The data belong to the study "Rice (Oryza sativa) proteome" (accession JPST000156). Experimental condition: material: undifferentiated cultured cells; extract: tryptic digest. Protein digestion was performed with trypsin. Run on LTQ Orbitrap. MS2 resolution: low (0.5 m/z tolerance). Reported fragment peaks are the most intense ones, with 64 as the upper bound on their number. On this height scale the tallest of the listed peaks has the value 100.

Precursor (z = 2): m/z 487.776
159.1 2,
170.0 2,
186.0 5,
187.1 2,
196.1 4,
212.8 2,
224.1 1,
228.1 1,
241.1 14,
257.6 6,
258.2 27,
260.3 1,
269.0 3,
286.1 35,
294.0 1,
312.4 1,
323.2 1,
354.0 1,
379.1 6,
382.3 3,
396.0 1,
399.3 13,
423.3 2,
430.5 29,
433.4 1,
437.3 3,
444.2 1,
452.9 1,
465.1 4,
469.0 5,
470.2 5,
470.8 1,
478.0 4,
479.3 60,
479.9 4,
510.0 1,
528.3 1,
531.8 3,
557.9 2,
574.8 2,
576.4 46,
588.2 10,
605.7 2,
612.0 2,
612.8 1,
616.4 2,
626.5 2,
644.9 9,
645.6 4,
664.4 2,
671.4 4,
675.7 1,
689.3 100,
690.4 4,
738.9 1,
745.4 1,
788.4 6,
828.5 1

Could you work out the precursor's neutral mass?
973.537 Da = 2 × (m/z − 1.00728).

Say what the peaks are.
y(4) = 479.3 | y(5) = 576.4 | y(6) = 689.3 | y(7) = 788.4 | b(2) = 286.1 | b(3) = 399.3 | y(6)-H2O = 671.4 | b(6)-NH3 = 664.4 | a(2) = 258.2 | y(6) iso1 = 690.4

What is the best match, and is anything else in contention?
WVLPNAFK
Confidence: 99%